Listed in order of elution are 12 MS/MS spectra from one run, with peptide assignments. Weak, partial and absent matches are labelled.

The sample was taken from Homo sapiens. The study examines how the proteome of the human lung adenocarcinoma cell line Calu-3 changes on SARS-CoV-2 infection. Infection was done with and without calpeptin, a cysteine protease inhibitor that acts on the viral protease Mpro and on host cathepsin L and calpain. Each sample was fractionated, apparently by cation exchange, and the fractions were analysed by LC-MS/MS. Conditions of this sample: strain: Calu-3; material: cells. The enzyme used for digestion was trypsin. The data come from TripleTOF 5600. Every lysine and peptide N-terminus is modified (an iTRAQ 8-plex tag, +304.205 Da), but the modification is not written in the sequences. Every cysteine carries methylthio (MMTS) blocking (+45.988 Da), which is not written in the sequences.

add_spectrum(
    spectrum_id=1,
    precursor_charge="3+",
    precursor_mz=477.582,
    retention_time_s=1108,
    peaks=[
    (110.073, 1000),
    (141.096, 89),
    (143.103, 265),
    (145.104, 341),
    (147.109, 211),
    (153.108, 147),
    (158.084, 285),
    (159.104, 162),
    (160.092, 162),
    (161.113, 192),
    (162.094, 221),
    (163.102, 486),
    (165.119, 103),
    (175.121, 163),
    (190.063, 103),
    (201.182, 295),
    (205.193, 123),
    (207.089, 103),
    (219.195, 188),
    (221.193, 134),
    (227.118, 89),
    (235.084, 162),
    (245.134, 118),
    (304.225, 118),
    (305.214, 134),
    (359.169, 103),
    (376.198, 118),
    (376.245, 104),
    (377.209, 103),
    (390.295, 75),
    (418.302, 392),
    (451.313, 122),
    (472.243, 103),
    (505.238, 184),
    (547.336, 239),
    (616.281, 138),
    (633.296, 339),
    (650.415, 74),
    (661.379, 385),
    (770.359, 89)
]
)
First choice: LENHQENSR
Estimated probability: 99%
Runners-up: -
PTMs: only the fixed ones; Stretches of unproven order: N7-S8
Explained peaks: 110.07 [immonium H], 175.12 [y1], 305.21 [tag ion], 359.17 [y3-NH3], 376.20 [y3], 390.30 [a1], 418.30 [b1], 505.24 [y4], 547.34 [b2], 633.30 [y5], 661.38 [b3], 770.36 [y6]

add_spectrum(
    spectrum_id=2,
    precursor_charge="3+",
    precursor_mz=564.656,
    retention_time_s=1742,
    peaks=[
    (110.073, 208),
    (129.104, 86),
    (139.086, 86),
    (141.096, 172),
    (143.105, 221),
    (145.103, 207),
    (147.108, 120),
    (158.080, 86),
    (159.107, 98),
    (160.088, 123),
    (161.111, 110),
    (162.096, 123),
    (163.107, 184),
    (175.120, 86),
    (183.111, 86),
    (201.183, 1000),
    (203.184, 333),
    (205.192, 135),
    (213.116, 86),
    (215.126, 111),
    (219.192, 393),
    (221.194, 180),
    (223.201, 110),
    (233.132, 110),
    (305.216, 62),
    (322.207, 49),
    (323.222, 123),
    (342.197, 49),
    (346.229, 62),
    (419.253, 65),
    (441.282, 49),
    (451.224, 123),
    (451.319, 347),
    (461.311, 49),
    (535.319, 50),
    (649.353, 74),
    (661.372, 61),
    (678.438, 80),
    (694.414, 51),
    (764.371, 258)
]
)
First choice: TENDHINLK
Estimated probability: 65%
Runners-up: -
Explained peaks: 110.07 [immonium H], 305.22 [tag ion], 451.22 [b5(2+)], 451.32 [y1], 649.35 [b3], 678.44 [y3], 764.37 [b4]

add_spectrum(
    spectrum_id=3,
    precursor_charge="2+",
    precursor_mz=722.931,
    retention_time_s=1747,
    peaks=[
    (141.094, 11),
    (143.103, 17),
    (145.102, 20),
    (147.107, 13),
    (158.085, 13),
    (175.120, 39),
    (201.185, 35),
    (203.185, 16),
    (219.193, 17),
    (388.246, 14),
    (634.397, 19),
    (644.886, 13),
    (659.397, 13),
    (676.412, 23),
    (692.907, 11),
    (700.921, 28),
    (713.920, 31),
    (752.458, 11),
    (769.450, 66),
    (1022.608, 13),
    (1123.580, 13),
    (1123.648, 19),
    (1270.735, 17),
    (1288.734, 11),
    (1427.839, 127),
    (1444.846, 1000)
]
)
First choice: TNRPPLSLSR
Estimated probability: 60%
Runners-up: -
Explained peaks: 175.12 [y1], 676.41 [b3], 713.92 [precursor-H2O(2+)], 769.45 [y7], 1270.74 [b9], 1444.85 [precursor]

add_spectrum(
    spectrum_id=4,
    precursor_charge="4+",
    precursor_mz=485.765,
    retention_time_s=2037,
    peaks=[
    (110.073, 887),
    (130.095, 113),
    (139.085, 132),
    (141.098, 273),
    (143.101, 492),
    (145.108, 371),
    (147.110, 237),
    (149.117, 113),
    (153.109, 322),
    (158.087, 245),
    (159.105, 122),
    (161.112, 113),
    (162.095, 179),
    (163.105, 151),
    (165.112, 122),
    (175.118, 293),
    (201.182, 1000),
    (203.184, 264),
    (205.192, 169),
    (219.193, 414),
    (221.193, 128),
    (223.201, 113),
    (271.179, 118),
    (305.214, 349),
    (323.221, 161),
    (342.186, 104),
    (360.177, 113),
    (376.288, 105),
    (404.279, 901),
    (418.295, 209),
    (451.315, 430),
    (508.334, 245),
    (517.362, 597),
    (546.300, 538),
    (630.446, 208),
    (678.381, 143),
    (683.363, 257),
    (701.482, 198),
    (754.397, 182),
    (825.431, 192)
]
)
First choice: LMELHGEGSSSGK
Estimated probability: 90%
Runners-up: -
PTMs: only the fixed ones; Stretches of unproven order: M2-E3, L4-S11
Explained peaks: 110.07 [immonium H], 305.21 [tag ion], 418.30 [b1], 451.32 [y1], 508.33 [y2], 678.38 [b3]

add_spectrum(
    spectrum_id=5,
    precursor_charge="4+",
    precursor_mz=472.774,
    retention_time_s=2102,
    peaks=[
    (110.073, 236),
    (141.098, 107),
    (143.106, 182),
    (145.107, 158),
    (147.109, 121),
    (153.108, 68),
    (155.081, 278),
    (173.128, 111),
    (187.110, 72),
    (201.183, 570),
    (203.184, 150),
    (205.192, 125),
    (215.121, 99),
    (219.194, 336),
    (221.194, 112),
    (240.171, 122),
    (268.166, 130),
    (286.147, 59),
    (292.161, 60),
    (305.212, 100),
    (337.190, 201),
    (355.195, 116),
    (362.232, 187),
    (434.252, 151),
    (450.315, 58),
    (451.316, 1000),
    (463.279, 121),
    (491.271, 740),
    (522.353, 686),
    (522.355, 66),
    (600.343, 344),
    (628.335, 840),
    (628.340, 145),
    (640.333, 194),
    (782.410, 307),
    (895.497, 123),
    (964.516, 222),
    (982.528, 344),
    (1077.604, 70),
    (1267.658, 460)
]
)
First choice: GEHPGLSIGDVAK
Estimated probability: 99%
Runners-up: -
PTMs: only the fixed ones; Stretches of unproven order: P4-G5, I8-D10
Explained peaks: 110.07 [immonium H], 155.08 [int(PG)], 268.17 [int(PGL)], 305.21 [tag ion], 355.20 [int(PGLS)], 362.23 [b1], 451.32 [y1], 463.28 [a2], 491.27 [b2], 522.36 [y2], 600.34 [a3], 628.34 [b3], 782.41 [b5], 895.50 [b6], 964.52 [b7-H2O], 982.53 [b7], 1077.60 [b8-H2O], 1267.66 [b10]

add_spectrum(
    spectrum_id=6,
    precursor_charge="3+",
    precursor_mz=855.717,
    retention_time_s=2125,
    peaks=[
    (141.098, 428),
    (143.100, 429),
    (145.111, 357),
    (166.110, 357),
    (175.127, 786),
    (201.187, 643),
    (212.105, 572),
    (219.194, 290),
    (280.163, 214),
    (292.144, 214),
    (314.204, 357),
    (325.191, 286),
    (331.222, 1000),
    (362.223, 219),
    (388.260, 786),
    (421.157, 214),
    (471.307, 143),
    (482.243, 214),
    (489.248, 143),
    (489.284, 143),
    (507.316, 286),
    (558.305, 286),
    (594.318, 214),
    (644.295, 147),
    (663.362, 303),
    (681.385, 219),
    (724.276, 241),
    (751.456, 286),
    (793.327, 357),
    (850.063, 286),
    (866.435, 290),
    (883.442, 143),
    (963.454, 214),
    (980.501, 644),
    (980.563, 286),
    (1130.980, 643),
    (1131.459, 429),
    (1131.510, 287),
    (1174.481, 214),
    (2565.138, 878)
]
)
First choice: TTSSANNPNLMYQDECDRR
Estimated probability: 90%
Runners-up: -
PTMs: only the fixed ones; Stretches of unproven order: T1-T2, A5-N7, P8-D14, E15-D17
Explained peaks: 325.19 [int(PNL)], 331.22 [y2], 507.32 [b2], 663.36 [b4-H2O], 681.39 [b4], 724.28 [y5], 793.33 [y12(2+)], 850.06 [precursor-NH3(3+)], 963.45 [b7-NH3], 980.50 [b7]

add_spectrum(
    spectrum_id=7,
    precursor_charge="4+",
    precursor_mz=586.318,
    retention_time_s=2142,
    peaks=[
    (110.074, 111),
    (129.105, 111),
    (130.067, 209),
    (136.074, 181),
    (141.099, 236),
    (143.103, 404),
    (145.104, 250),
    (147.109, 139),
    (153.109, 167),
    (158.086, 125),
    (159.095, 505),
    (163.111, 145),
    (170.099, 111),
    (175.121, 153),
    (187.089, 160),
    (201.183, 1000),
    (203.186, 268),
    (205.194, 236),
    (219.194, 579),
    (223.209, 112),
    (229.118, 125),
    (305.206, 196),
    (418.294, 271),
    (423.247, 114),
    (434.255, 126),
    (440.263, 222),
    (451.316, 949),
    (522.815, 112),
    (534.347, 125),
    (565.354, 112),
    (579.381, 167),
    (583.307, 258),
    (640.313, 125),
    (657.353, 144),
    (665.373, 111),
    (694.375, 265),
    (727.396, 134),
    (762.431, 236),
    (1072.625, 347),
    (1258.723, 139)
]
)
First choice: YDGKWEVEEM[+15.9949]K
Estimated probability: 99%
Runners-up: -
PTMs: oxidation on M10; Stretches of unproven order: Y1-D2, V7-E8, E9-M10
Explained peaks: 136.07 [immonium Y], 451.32 [y1], 583.31 [b2], 640.31 [b3], 694.38 [b6(2+)], 727.40 [y3], 1072.63 [b4], 1258.72 [b5]

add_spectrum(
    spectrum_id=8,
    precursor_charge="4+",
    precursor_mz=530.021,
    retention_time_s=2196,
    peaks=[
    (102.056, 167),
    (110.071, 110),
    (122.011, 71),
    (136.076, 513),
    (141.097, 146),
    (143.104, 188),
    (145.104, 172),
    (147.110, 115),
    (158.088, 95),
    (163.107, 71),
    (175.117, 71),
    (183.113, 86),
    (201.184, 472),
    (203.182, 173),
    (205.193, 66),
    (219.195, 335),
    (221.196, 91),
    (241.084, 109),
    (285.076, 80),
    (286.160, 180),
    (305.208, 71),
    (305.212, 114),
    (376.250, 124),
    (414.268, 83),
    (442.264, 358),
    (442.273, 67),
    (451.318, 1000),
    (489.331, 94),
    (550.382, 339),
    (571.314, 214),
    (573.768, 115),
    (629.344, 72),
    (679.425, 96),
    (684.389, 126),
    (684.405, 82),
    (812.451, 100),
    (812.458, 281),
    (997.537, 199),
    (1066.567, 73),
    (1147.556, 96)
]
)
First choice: HELQANCYEEVK
Estimated probability: 99%
Runners-up: -
PTMs: only the fixed ones; Stretches of unproven order: A5-N6, Y8-E9
Explained peaks: 102.06 [immonium E], 110.07 [immonium H], 136.08 [immonium Y], 286.16 [b2(2+)], 305.21 [tag ion], 442.27 [b1], 451.32 [y1], 550.38 [y2], 571.31 [b2], 573.77 [b7(2+)], 679.43 [y3], 684.41 [b3], 812.46 [b4], 997.54 [b6]

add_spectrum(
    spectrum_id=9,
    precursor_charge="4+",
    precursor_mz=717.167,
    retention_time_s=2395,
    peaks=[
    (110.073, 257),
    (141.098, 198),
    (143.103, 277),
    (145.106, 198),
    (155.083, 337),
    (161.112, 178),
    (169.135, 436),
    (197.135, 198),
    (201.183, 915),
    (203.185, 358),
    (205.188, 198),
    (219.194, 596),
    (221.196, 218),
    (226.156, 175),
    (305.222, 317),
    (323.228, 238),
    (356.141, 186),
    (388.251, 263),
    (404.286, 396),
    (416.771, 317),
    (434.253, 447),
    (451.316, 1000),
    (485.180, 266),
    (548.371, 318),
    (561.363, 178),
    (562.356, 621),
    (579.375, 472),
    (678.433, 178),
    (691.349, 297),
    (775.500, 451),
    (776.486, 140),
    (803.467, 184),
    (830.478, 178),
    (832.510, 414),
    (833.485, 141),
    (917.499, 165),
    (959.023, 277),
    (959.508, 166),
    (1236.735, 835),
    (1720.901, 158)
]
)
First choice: EAGELKPEEEITVGPVQK
Estimated probability: 99%
Runners-up: -
PTMs: only the fixed ones; Stretches of unproven order: A2-E4, L5-K6, P7-E10, T12-V13
Explained peaks: 356.14 [int(PEE)], 388.25 [y4(2+)], 416.77 [y5(2+)], 434.25 [b1], 451.32 [y1], 561.36 [y2-H2O], 562.36 [y2-NH3], 579.38 [y2], 678.43 [y3], 691.35 [b4], 775.50 [y4], 832.51 [y5], 917.50 [b11(2+)], 959.02 [b12-H2O(2+)], 959.51 [b12-NH3(2+)], 1236.74 [b6], 1720.90 [b10]

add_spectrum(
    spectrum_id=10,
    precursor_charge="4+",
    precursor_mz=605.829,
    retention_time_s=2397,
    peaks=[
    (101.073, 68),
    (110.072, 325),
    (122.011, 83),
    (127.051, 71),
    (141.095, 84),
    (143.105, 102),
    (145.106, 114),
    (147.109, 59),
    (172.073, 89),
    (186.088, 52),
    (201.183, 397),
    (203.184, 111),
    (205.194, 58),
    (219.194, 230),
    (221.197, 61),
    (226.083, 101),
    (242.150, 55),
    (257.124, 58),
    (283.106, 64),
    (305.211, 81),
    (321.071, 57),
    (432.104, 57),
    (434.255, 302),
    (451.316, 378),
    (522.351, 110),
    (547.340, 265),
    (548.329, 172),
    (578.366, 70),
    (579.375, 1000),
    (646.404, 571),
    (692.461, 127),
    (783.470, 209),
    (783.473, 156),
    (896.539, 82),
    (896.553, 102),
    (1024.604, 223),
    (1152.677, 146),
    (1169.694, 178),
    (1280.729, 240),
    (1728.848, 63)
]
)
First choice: EIVHIQAGQCGNQIGAK
Estimated probability: 50%
Runners-up: EIVHLQAGQCGNQIGAK (prob. 50%)
Leucine and isoleucine cannot be told apart here.
Explained peaks (best match): 101.07 [immonium Q], 110.07 [immonium H], 172.07 [int(GN)], 186.09 [int(GQ)], 242.15 [int(IQ)], 257.12 [int(QAG)], 305.21 [tag ion], 321.07 [int(CGN)], 434.26 [b1], 451.32 [y1], 522.35 [y2], 547.34 [b2], 548.33 [b7(2+)], 579.38 [y3], 646.40 [b3], 692.46 [y4], 783.47 [b4], 896.55 [b5], 1024.60 [b6], 1152.68 [b8], 1280.73 [b9], 1728.85 [b13]

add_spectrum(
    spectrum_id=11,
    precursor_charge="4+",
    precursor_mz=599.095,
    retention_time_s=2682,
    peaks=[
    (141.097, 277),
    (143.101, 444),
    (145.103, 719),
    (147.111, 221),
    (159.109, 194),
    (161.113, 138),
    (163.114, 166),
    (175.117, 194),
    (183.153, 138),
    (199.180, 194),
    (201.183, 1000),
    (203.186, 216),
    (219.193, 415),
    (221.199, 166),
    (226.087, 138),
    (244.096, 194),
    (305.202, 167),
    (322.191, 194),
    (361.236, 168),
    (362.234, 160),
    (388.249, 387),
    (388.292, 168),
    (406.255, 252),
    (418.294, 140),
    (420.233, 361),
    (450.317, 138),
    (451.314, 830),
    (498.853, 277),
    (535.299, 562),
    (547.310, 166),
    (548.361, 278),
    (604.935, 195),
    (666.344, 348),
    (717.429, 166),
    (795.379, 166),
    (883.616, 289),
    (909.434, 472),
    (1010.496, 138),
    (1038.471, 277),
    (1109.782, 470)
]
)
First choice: TEMENEFVLIKK
Estimated probability: 90%
Runners-up: -
PTMs: only the fixed ones; Stretches of unproven order: none
Explained peaks: 406.26 [b1], 451.31 [y1], 498.85 [y3(2+)], 535.30 [b2], 604.94 [y5(2+)], 666.34 [b3], 795.38 [b4], 883.62 [y2], 909.43 [b5], 1038.47 [b6], 1109.78 [y4]

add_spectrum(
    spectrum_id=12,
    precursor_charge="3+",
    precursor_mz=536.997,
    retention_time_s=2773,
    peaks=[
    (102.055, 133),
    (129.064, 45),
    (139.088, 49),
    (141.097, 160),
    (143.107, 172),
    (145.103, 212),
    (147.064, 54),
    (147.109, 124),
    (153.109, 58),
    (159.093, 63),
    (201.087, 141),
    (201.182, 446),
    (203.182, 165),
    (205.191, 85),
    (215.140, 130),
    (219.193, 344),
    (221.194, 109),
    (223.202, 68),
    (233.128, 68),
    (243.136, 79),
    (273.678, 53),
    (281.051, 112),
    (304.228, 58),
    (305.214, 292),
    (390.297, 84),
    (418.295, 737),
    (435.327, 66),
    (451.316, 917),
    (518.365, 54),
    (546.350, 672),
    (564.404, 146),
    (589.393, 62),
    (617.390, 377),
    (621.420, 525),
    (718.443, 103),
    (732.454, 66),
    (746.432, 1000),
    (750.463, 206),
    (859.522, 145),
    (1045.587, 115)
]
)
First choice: LQAEIEGLK
Estimated probability: 99%
Runners-up: -
PTMs: only the fixed ones; Stretches of unproven order: none
Explained peaks: 102.06 [immonium E], 201.09 [int(AE)], 390.30 [a1], 418.30 [b1], 451.32 [y1], 546.35 [b2], 564.40 [y2], 589.39 [a3], 617.39 [b3], 621.42 [y3], 732.45 [y4-H2O], 746.43 [b4], 750.46 [y4], 859.52 [b5], 1045.59 [b7]